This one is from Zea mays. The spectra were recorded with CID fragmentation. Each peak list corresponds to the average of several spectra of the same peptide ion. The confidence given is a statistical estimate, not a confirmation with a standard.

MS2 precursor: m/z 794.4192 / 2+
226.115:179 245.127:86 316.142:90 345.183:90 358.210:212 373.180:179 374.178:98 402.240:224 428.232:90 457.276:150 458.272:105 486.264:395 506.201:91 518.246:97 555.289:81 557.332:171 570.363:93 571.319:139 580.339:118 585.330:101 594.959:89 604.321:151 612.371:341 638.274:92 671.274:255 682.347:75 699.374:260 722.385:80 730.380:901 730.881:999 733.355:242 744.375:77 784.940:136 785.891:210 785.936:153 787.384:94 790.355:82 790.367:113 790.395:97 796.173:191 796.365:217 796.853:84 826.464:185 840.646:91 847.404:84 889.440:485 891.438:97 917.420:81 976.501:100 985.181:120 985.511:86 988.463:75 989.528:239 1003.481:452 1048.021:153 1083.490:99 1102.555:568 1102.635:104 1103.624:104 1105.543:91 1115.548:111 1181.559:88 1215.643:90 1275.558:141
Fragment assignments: 402.240 = y3 +NIR, 604.321 = y5 +MA, 733.355 = y6 +E, 889.440 = y8 +GV, 1003.481 = y9 +N, 1102.555 = y10 +V, 1215.643 = y11 +I, 730.380 = y13^2 +PF, 226.115 = b3 +GAP, 373.180 = b4 +F, 486.264 = b5 +I, 585.330 = b6 +V, 699.374 = b7 +N, 1115.548 = b11, 682.347 = b7-NH3, 345.183 = a4, 458.272 = a5, 557.332 = a6, 785.891 = prec-NH3^2, 245.127 = PF internal, 358.210 = PFI internal, 457.276 = PFIV internal, 571.319 = PFIVN internal, 374.178 = b4 M+1, 730.881 = y13^2 M+1
Ranked matches:
1. GAPFIVNGVEMANIR (0.99)
Theoretical neutral mass: 1586.8239 Da
Intensity explained: 59%